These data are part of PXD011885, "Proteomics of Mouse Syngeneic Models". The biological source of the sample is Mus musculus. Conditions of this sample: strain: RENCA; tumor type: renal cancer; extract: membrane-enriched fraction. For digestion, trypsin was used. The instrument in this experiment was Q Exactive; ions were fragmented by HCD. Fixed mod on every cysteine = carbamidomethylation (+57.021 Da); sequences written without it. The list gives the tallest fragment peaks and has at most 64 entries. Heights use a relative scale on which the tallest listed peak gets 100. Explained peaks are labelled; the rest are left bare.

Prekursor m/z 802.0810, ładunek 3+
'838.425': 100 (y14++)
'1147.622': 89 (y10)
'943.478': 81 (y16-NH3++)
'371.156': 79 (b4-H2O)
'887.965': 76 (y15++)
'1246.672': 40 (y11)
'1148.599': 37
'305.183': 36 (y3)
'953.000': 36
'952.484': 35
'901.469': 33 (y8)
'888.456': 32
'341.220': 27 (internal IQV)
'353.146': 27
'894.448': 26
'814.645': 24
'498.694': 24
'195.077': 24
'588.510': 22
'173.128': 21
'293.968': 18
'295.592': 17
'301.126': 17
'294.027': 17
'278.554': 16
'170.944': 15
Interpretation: ETTGIQVWNEVFVIDRPN(deam)GTK
Posterior probability: 0.90
Lower-ranked matches: none in contention
Formula: C107H166N28O35
Precursor error: +5.9 ppm
Explained intensity: 58%
Bond coverage: 6 of 20
Protein: Atlastin-2 (Atl2, Q6PA06)
Protein's organism: Mus musculus
Observed mass: 2403.221 Da